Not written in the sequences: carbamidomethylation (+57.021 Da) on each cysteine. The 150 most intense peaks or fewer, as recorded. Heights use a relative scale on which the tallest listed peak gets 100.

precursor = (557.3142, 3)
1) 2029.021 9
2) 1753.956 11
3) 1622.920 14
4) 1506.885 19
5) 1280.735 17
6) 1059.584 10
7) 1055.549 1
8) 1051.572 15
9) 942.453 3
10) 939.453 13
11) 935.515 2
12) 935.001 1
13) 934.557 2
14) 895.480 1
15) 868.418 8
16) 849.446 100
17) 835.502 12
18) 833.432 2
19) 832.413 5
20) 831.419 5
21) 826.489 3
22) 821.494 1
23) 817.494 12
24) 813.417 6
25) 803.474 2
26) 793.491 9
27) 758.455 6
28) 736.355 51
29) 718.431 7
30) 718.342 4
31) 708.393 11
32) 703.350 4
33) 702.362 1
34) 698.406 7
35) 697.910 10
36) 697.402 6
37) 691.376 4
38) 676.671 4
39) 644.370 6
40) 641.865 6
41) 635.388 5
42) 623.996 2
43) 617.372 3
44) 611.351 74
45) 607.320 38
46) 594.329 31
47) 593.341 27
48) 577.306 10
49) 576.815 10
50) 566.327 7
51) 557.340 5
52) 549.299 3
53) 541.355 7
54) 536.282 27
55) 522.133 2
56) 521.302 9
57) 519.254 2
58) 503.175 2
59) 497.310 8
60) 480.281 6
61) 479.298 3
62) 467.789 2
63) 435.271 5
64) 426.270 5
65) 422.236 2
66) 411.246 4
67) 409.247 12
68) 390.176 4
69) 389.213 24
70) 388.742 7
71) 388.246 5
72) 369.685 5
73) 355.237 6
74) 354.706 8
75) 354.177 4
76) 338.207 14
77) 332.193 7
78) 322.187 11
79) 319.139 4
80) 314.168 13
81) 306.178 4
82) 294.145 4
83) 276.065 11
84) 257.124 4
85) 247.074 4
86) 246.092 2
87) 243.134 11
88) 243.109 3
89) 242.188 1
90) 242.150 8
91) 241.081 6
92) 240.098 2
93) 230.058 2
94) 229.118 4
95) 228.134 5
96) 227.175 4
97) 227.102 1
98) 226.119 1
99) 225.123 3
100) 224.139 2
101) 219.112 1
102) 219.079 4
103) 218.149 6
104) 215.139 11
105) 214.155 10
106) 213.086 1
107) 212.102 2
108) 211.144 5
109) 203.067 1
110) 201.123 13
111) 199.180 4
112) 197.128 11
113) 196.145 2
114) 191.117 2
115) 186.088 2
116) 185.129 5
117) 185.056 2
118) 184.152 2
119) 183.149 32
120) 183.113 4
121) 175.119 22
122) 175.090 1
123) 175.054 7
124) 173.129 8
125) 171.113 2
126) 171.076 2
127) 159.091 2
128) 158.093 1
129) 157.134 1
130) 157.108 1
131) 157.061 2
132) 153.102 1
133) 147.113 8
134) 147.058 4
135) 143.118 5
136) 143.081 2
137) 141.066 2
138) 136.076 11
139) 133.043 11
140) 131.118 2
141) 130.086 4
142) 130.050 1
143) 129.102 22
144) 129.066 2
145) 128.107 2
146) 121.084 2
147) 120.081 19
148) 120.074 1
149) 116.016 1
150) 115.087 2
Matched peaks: 147.113 y1, 218.149 y2, 332.193 y3, 389.213 y4, 536.282 y5, 607.320 y6, 736.355 y7, 849.446 y8, 1059.584 y10, 242.150 b2, 355.237 b3, 426.270 b4, 497.310 b5, 611.351 b6, 821.494 b8, 129.102 y1-H2O, 130.086 y1-NH3, 201.123 y2-NH3, 519.254 y5-NH3, 832.413 y8-NH3, 224.139 b2-H2O, 225.123 b2-NH3, 338.207 b3-NH3, 409.247 b4-NH3, 479.298 b5-H2O, 480.281 b5-NH3, 593.341 b6-H2O, 594.329 b6-NH3, 691.376 b7-NH3, 803.474 b8-H2O, 214.155 a2, 793.491 a8, 115.087 int. AA-CO, 143.081 int. AA, 157.134 int. LA-CO, 158.093 int. AN-CO, 183.149 int. PI-CO, 185.129 int. LA, 186.088 int. AN, 191.117 int. AF-CO, 199.180 int. LL-CO, 211.144 int. PI, 212.102 int. NP, 215.139 int. LE-CO, 219.112 int. AF, 227.175 int. LL, 243.109 int. GNA, 243.134 int. LE, 257.124 int. AAN, 319.139 int. FGN, 354.177 int. AANP, 390.176 int. AFGN, 120.081 imm(F), 121.084 imm(F) 13C, 184.152 int. PI-CO 13C
Call: QLLAANPILEAFGNAK
ID confidence: 0.99
Modifications: none
Formula: C76H124N20O22
Monoisotopic mass: 1668.9199 Da
Intensity explained: 56%
Cleavages seen: 13 of 15
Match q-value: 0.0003
Protein: Myosin motor domain-containing protein (NEMVEDRAFT_v1g49907, A8DVY7)
Observed mass: 1668.921 Da
Order not fixed by the main ion series: Q1-L2, P7-I8

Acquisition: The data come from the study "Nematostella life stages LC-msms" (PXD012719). Source organism: Nematostella vectensis. For digestion, trypsin was used. The measurements were made on Q Exactive. The software merged each recognised isotope cluster into one peak at charge 1.